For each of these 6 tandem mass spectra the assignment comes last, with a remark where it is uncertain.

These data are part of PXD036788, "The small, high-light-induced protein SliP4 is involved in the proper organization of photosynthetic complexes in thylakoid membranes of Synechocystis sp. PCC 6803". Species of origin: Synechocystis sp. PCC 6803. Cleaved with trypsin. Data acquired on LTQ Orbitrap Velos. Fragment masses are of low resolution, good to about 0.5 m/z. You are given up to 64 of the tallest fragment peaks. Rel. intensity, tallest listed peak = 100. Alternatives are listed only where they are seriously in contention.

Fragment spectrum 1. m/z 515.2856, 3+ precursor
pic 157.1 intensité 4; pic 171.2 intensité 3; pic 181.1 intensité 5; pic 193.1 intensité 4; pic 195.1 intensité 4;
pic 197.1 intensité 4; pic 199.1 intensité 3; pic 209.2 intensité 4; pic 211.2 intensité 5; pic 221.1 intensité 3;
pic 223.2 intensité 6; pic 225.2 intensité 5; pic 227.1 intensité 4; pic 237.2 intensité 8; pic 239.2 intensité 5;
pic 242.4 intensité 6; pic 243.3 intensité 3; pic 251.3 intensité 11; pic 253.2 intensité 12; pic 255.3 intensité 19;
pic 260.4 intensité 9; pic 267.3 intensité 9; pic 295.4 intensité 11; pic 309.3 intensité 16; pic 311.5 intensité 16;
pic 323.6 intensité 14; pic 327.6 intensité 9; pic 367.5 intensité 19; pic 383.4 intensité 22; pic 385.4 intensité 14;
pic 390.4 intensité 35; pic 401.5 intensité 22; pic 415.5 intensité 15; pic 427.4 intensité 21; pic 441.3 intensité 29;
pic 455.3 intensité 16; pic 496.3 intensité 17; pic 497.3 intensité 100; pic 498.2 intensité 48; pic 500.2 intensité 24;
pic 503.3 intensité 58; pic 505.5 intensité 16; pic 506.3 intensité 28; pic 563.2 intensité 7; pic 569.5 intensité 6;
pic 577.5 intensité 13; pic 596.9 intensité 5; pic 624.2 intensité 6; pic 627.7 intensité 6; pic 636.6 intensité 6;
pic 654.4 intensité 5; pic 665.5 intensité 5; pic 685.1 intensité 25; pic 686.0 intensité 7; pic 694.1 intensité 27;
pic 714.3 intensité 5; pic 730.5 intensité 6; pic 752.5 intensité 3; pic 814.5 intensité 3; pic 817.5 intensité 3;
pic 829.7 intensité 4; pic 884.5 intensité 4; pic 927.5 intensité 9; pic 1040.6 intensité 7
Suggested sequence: REVIRQVEMLN[+0.9840]R
Estimated probability: 0.60
Close rivals: REVIRQVEMLNR isolated at M+1 0.10
A deamidated peptide is hard to tell from a heavier isotope of the unmodified one.
Matched peaks for the first candidate:
pic 157.1 intensité 4 <y1-H2O>; pic 171.2 intensité 3 <unknown>; pic 181.1 intensité 5 <unknown>; pic 193.1 intensité 4 <unknown>; pic 195.1 intensité 4 <unknown>;
pic 197.1 intensité 4 <unknown>; pic 199.1 intensité 3 <unknown>; pic 209.2 intensité 4 <unknown>; pic 211.2 intensité 5 <unknown>; pic 221.1 intensité 3 <unknown>;
pic 223.2 intensité 6 <unknown>; pic 225.2 intensité 5 <unknown>; pic 227.1 intensité 4 <unknown>; pic 237.2 intensité 8 <unknown>; pic 239.2 intensité 5 <unknown>;
pic 242.4 intensité 6 <unknown>; pic 243.3 intensité 3 <unknown>; pic 251.3 intensité 11 <unknown>; pic 253.2 intensité 12 <unknown>; pic 255.3 intensité 19 <unknown>;
pic 260.4 intensité 9 <unknown>; pic 267.3 intensité 9 <unknown>; pic 295.4 intensité 11 <unknown>; pic 309.3 intensité 16 <unknown>; pic 311.5 intensité 16 <unknown>;
pic 323.6 intensité 14 <unknown>; pic 327.6 intensité 9 <b5^2>; pic 367.5 intensité 19 <unknown>; pic 383.4 intensité 22 <unknown>; pic 385.4 intensité 14 <b3 or y3-H2O>;
pic 390.4 intensité 35 <unknown>; pic 401.5 intensité 22 <unknown>; pic 415.5 intensité 15 <unknown>; pic 427.4 intensité 21 <unknown>; pic 441.3 intensité 29 <b7^2>;
pic 455.3 intensité 16 <unknown>; pic 496.3 intensité 17 <unknown>; pic 497.3 intensité 100 <b8-H2O^2 or b8-NH3^2>; pic 498.2 intensité 48 <unknown>; pic 500.2 intensité 24 <unknown>;
pic 503.3 intensité 58 <unknown>; pic 505.5 intensité 16 <unknown>; pic 506.3 intensité 28 <unknown>; pic 563.2 intensité 7 <unknown>; pic 569.5 intensité 6 <unknown>;
pic 577.5 intensité 13 <unknown>; pic 596.9 intensité 5 <unknown>; pic 624.2 intensité 6 <unknown>; pic 627.7 intensité 6 <unknown>; pic 636.6 intensité 6 <unknown>;
pic 654.4 intensité 5 <b5>; pic 665.5 intensité 5 <unknown>; pic 685.1 intensité 25 <unknown>; pic 686.0 intensité 7 <unknown>; pic 694.1 intensité 27 <unknown>;
pic 714.3 intensité 5 <unknown>; pic 730.5 intensité 6 <unknown>; pic 752.5 intensité 3 <unknown>; pic 814.5 intensité 3 <unknown>; pic 817.5 intensité 3 <unknown>;
pic 829.7 intensité 4 <unknown>; pic 884.5 intensité 4 <unknown>; pic 927.5 intensité 9 <unknown>; pic 1040.6 intensité 7 <unknown>

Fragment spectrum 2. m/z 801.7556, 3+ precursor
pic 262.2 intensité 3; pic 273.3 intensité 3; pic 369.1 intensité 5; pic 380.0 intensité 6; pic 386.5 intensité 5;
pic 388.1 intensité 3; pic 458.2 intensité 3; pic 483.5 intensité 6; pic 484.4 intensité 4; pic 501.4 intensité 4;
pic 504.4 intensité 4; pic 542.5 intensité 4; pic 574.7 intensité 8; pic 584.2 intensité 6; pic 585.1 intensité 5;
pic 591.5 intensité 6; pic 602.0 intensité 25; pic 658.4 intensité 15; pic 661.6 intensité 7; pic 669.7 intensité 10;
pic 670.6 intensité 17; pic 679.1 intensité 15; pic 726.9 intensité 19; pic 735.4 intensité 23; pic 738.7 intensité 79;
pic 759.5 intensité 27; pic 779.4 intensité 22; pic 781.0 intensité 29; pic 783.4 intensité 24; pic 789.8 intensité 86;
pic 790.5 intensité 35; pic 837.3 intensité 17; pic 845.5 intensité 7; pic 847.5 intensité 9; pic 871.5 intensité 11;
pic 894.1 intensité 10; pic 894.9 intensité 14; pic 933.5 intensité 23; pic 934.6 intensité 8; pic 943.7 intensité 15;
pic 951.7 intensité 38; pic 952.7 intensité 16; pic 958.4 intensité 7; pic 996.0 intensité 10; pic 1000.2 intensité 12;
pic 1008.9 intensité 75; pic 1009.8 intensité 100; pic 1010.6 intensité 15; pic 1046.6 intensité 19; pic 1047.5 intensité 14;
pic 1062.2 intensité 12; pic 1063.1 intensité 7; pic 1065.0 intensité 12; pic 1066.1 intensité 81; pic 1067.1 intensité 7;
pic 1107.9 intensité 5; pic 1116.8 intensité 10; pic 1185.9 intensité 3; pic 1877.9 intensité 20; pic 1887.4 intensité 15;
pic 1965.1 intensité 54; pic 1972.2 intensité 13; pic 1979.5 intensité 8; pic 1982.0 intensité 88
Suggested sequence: unidentified

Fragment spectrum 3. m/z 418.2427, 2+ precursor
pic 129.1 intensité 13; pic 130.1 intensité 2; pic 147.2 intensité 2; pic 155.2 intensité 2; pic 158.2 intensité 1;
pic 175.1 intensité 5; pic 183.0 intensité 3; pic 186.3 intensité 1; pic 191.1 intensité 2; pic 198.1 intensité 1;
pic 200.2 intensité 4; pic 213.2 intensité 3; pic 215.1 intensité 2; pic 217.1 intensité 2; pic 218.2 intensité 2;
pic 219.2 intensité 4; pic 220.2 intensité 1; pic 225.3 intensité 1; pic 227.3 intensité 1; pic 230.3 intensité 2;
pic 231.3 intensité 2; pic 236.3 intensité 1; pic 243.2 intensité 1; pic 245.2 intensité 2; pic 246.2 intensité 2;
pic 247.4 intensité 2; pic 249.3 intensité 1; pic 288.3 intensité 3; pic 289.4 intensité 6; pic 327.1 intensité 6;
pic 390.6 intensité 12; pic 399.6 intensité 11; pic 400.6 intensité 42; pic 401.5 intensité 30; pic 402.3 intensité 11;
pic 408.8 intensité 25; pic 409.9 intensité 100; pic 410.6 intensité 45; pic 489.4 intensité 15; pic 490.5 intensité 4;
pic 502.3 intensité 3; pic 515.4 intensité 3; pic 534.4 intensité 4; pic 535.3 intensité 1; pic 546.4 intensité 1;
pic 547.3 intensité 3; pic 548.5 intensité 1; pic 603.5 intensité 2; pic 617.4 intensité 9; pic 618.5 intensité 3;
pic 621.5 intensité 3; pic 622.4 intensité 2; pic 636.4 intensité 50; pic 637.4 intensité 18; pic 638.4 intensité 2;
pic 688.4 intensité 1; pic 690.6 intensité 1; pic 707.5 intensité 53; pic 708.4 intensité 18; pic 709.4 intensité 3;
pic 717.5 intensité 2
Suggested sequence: KAFVTNR
Estimated probability: 0.99
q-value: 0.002 | Source protein: NAD(P)H-quinone oxidoreductase chain 5 (ndhF, Q55429) | Residues whose order the peaks leave open: V4-T5
Matched peaks:
pic 129.1 intensité 13 <unknown>; pic 130.1 intensité 2 <unknown>; pic 147.2 intensité 2 <unknown>; pic 155.2 intensité 2 <unknown>; pic 158.2 intensité 1 <unknown>;
pic 175.1 intensité 5 <y1>; pic 183.0 intensité 3 <unknown>; pic 186.3 intensité 1 <unknown>; pic 191.1 intensité 2 <unknown>; pic 198.1 intensité 1 <unknown>;
pic 200.2 intensité 4 <b2>; pic 213.2 intensité 3 <unknown>; pic 215.1 intensité 2 <unknown>; pic 217.1 intensité 2 <unknown>; pic 218.2 intensité 2 <unknown>;
pic 219.2 intensité 4 <unknown>; pic 220.2 intensité 1 <unknown>; pic 225.3 intensité 1 <unknown>; pic 227.3 intensité 1 <unknown>; pic 230.3 intensité 2 <unknown>;
pic 231.3 intensité 2 <unknown>; pic 236.3 intensité 1 <unknown>; pic 243.2 intensité 1 <unknown>; pic 245.2 intensité 2 <unknown>; pic 246.2 intensité 2 <unknown>;
pic 247.4 intensité 2 <unknown>; pic 249.3 intensité 1 <unknown>; pic 288.3 intensité 3 <unknown>; pic 289.4 intensité 6 <unknown>; pic 327.1 intensité 6 <unknown>;
pic 390.6 intensité 12 <unknown>; pic 399.6 intensité 11 <unknown>; pic 400.6 intensité 42 <unknown>; pic 401.5 intensité 30 <unknown>; pic 402.3 intensité 11 <unknown>;
pic 408.8 intensité 25 <unknown>; pic 409.9 intensité 100 <unknown>; pic 410.6 intensité 45 <unknown>; pic 489.4 intensité 15 <y4>; pic 490.5 intensité 4 <y4+i>;
pic 502.3 intensité 3 <unknown>; pic 515.4 intensité 3 <unknown>; pic 534.4 intensité 4 <unknown>; pic 535.3 intensité 1 <unknown>; pic 546.4 intensité 1 <unknown>;
pic 547.3 intensité 3 <b5>; pic 548.5 intensité 1 <b5+i>; pic 603.5 intensité 2 <unknown>; pic 617.4 intensité 9 <unknown>; pic 618.5 intensité 3 <unknown>;
pic 621.5 intensité 3 <unknown>; pic 622.4 intensité 2 <unknown>; pic 636.4 intensité 50 <y5>; pic 637.4 intensité 18 <y5+i>; pic 638.4 intensité 2 <unknown>;
pic 688.4 intensité 1 <unknown>; pic 690.6 intensité 1 <unknown>; pic 707.5 intensité 53 <y6>; pic 708.4 intensité 18 <y6+i>; pic 709.4 intensité 3 <unknown>;
pic 717.5 intensité 2 <unknown>

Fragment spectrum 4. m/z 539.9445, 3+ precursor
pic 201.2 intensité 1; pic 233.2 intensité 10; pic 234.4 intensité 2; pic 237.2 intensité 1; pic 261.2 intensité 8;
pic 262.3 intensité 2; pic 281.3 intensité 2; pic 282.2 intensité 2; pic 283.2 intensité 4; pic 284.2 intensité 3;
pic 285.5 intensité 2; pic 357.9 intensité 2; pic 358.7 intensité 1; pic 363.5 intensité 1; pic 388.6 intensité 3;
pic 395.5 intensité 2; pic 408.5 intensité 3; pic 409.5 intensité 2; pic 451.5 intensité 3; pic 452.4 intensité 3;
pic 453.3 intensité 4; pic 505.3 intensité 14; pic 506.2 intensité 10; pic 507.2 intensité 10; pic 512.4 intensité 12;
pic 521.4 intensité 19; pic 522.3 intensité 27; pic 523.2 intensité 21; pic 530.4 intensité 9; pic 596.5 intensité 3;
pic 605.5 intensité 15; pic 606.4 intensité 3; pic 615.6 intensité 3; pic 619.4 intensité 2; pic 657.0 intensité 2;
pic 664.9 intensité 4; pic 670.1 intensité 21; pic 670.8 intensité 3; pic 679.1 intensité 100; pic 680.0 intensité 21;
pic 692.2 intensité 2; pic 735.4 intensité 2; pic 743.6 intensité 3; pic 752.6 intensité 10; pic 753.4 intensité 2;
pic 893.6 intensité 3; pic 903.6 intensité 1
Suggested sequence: IFFSVGHDPTQVNR isolated at M+1
Estimated probability: 0.99
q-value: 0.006 | Source protein: Peptide methionine sulfoxide reductase MsrA 2 (msrA2, P72800) | Residues whose order the peaks leave open: S4-V5, G6-D8, P9-Q11, N13-R14
Matched peaks:
pic 201.2 intensité 1 <unknown>; pic 233.2 intensité 10 <a2>; pic 234.4 intensité 2 <unknown>; pic 237.2 intensité 1 <unknown>; pic 261.2 intensité 8 <b2>;
pic 262.3 intensité 2 <unknown>; pic 281.3 intensité 2 <unknown>; pic 282.2 intensité 2 <unknown>; pic 283.2 intensité 4 <unknown>; pic 284.2 intensité 3 <unknown>;
pic 285.5 intensité 2 <unknown>; pic 357.9 intensité 2 <unknown>; pic 358.7 intensité 1 <unknown>; pic 363.5 intensité 1 <unknown>; pic 388.6 intensité 3 <unknown>;
pic 395.5 intensité 2 <unknown>; pic 408.5 intensité 3 <unknown>; pic 409.5 intensité 2 <unknown>; pic 451.5 intensité 3 <unknown>; pic 452.4 intensité 3 <b8^2>;
pic 453.3 intensité 4 <unknown>; pic 505.3 intensité 14 <unknown>; pic 506.2 intensité 10 <unknown>; pic 507.2 intensité 10 <unknown>; pic 512.4 intensité 12 <y9^2>;
pic 521.4 intensité 19 <unknown>; pic 522.3 intensité 27 <unknown>; pic 523.2 intensité 21 <unknown>; pic 530.4 intensité 9 <unknown>; pic 596.5 intensité 3 <y11-H2O^2>;
pic 605.5 intensité 15 <y11^2>; pic 606.4 intensité 3 <unknown>; pic 615.6 intensité 3 <b11^2>; pic 619.4 intensité 2 <unknown>; pic 657.0 intensité 2 <unknown>;
pic 664.9 intensité 4 <b12^2>; pic 670.1 intensité 21 <y12-H2O^2>; pic 670.8 intensité 3 <unknown>; pic 679.1 intensité 100 <y12^2>; pic 680.0 intensité 21 <unknown>;
pic 692.2 intensité 2 <unknown>; pic 735.4 intensité 2 <unknown>; pic 743.6 intensité 3 <unknown>; pic 752.6 intensité 10 <y13^2>; pic 753.4 intensité 2 <unknown>;
pic 893.6 intensité 3 <unknown>; pic 903.6 intensité 1 <unknown>

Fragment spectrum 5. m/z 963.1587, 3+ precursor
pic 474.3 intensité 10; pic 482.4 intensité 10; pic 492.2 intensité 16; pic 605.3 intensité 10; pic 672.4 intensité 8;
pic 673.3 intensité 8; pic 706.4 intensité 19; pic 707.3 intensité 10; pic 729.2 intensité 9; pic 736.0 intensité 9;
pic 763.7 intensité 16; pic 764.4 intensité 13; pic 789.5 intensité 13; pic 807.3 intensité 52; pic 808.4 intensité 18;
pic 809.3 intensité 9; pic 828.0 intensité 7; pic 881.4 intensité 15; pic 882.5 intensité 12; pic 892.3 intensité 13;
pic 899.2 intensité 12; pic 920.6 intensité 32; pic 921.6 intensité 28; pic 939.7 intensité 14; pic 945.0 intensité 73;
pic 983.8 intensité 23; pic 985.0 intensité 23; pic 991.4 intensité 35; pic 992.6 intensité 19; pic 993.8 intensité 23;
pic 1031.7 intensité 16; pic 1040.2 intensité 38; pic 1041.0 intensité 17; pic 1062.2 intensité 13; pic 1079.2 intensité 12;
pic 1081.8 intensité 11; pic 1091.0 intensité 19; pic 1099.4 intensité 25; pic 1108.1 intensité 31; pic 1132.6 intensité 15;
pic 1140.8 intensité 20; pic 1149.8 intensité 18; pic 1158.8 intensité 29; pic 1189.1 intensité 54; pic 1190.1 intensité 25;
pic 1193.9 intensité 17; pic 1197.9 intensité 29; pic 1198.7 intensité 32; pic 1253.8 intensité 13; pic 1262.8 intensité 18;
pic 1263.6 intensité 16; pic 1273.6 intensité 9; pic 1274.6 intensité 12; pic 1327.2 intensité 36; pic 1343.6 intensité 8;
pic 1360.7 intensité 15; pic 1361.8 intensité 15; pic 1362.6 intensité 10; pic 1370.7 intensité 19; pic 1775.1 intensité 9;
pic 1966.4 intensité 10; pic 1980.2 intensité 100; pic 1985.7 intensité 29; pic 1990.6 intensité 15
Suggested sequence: TVDALATGGLFGAVSGSTM[+15.9949]AAALTTLEESK isolated at M+2
Estimated probability: 0.99
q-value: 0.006 | Source protein: Slr1512 protein (slr1512, P73953) | Residues whose order the peaks leave open: T1-V2, D3-L5, A6-T7, G9-L10, F11-G12, A13-V14, G16-A21, E27-K30
Matched peaks:
pic 474.3 intensité 10 <y4-H2O>; pic 482.4 intensité 10 <b5-H2O>; pic 492.2 intensité 16 <y4>; pic 605.3 intensité 10 <y5>; pic 672.4 intensité 8 <b7>;
pic 673.3 intensité 8 <unknown>; pic 706.4 intensité 19 <y6>; pic 707.3 intensité 10 <y6+i>; pic 729.2 intensité 9 <b8>; pic 736.0 intensité 9 <unknown>;
pic 763.7 intensité 16 <y15^2>; pic 764.4 intensité 13 <unknown>; pic 789.5 intensité 13 <y7-H2O>; pic 807.3 intensité 52 <y7>; pic 808.4 intensité 18 <y7+i>;
pic 809.3 intensité 9 <unknown>; pic 828.0 intensité 7 <unknown>; pic 881.4 intensité 15 <b10-H2O>; pic 882.5 intensité 12 <unknown>; pic 892.3 intensité 13 <y18^2>;
pic 899.2 intensité 12 <unknown>; pic 920.6 intensité 32 <y8 or y19^2>; pic 921.6 intensité 28 <unknown>; pic 939.7 intensité 14 <unknown>; pic 945.0 intensité 73 <unknown>;
pic 983.8 intensité 23 <b22^2>; pic 985.0 intensité 23 <unknown>; pic 991.4 intensité 35 <y9>; pic 992.6 intensité 19 <y9+i>; pic 993.8 intensité 23 <y20^2>;
pic 1031.7 intensité 16 <unknown>; pic 1040.2 intensité 38 <b23^2>; pic 1041.0 intensité 17 <unknown>; pic 1062.2 intensité 13 <unknown>; pic 1079.2 intensité 12 <y22^2>;
pic 1081.8 intensité 11 <b24-H2O^2>; pic 1091.0 intensité 19 <b24^2>; pic 1099.4 intensité 25 <unknown>; pic 1108.1 intensité 31 <unknown>; pic 1132.6 intensité 15 <unknown>;
pic 1140.8 intensité 20 <unknown>; pic 1149.8 intensité 18 <unknown>; pic 1158.8 intensité 29 <unknown>; pic 1189.1 intensité 54 <unknown>; pic 1190.1 intensité 25 <unknown>;
pic 1193.9 intensité 17 <y25^2>; pic 1197.9 intensité 29 <b26^2>; pic 1198.7 intensité 32 <unknown>; pic 1253.8 intensité 13 <unknown>; pic 1262.8 intensité 18 <unknown>;
pic 1263.6 intensité 16 <unknown>; pic 1273.6 intensité 9 <b14>; pic 1274.6 intensité 12 <unknown>; pic 1327.2 intensité 36 <unknown>; pic 1343.6 intensité 8 <y28^2>;
pic 1360.7 intensité 15 <b15>; pic 1361.8 intensité 15 <unknown>; pic 1362.6 intensité 10 <unknown>; pic 1370.7 intensité 19 <unknown>; pic 1775.1 intensité 9 <unknown>;
pic 1966.4 intensité 10 <unknown>; pic 1980.2 intensité 100 <unknown>; pic 1985.7 intensité 29 <unknown>; pic 1990.6 intensité 15 <unknown>

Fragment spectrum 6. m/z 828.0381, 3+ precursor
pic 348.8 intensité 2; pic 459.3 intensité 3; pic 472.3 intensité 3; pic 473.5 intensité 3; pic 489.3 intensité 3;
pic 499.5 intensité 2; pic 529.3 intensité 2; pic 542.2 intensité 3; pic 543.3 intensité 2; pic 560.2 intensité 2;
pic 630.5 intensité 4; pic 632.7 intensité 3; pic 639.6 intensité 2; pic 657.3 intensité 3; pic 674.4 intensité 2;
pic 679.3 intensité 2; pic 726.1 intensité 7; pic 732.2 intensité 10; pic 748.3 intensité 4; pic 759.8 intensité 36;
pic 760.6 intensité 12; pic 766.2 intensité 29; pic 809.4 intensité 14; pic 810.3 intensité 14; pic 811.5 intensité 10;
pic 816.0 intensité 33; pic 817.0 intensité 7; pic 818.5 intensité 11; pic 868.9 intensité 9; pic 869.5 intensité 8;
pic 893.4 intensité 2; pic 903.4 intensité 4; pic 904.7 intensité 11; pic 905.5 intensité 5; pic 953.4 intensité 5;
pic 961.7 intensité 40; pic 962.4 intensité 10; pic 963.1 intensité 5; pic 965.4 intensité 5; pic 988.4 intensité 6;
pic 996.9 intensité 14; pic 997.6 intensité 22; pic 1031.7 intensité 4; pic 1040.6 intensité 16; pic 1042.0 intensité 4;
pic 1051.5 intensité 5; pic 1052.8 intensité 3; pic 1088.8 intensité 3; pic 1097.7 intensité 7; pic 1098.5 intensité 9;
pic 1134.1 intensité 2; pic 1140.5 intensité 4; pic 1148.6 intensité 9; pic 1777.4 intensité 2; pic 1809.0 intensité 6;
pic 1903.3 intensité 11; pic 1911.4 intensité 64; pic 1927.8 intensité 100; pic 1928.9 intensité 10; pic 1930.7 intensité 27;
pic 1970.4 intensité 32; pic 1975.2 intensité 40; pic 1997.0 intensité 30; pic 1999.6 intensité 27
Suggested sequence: GETNSANADQGQEKSEVETETEK isolated at M+1
Estimated probability: 0.99
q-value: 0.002 | Source protein: Slr0262 protein (slr0262, P73877) | Residues whose order the peaks leave open: G1-E2, D9-K14, E16-E20, T21-K23
Matched peaks:
pic 348.8 intensité 2 <unknown>; pic 459.3 intensité 3 <unknown>; pic 472.3 intensité 3 <b5-NH3>; pic 473.5 intensité 3 <unknown>; pic 489.3 intensité 3 <unknown>;
pic 499.5 intensité 2 <unknown>; pic 529.3 intensité 2 <unknown>; pic 542.2 intensité 3 <b6-H2O>; pic 543.3 intensité 2 <unknown>; pic 560.2 intensité 2 <b6>;
pic 630.5 intensité 4 <unknown>; pic 632.7 intensité 3 <unknown>; pic 639.6 intensité 2 <unknown>; pic 657.3 intensité 3 <b7-NH3>; pic 674.4 intensité 2 <b7>;
pic 679.3 intensité 2 <unknown>; pic 726.1 intensité 7 <unknown>; pic 732.2 intensité 10 <y20^3>; pic 748.3 intensité 4 <unknown>; pic 759.8 intensité 36 <b15^2>;
pic 760.6 intensité 12 <unknown>; pic 766.2 intensité 29 <y21^3>; pic 809.4 intensité 14 <unknown>; pic 810.3 intensité 14 <unknown>; pic 811.5 intensité 10 <unknown>;
pic 816.0 intensité 33 <unknown>; pic 817.0 intensité 7 <unknown>; pic 818.5 intensité 11 <y7-NH3>; pic 868.9 intensité 9 <y15^2>; pic 869.5 intensité 8 <unknown>;
pic 893.4 intensité 2 <unknown>; pic 903.4 intensité 4 <unknown>; pic 904.7 intensité 11 <y16^2>; pic 905.5 intensité 5 <unknown>; pic 953.4 intensité 5 <unknown>;
pic 961.7 intensité 40 <y17^2>; pic 962.4 intensité 10 <unknown>; pic 963.1 intensité 5 <unknown>; pic 965.4 intensité 5 <unknown>; pic 988.4 intensité 6 <unknown>;
pic 996.9 intensité 14 <y18^2>; pic 997.6 intensité 22 <unknown>; pic 1031.7 intensité 4 <y19-H2O^2>; pic 1040.6 intensité 16 <y19^2>; pic 1042.0 intensité 4 <unknown>;
pic 1051.5 intensité 5 <y9>; pic 1052.8 intensité 3 <b20^2>; pic 1088.8 intensité 3 <unknown>; pic 1097.7 intensité 7 <y20^2>; pic 1098.5 intensité 9 <unknown>;
pic 1134.1 intensité 2 <unknown>; pic 1140.5 intensité 4 <unknown>; pic 1148.6 intensité 9 <unknown>; pic 1777.4 intensité 2 <unknown>; pic 1809.0 intensité 6 <unknown>;
pic 1903.3 intensité 11 <unknown>; pic 1911.4 intensité 64 <unknown>; pic 1927.8 intensité 100 <unknown>; pic 1928.9 intensité 10 <unknown>; pic 1930.7 intensité 27 <unknown>;
pic 1970.4 intensité 32 <unknown>; pic 1975.2 intensité 40 <unknown>; pic 1997.0 intensité 30 <unknown>; pic 1999.6 intensité 27 <unknown>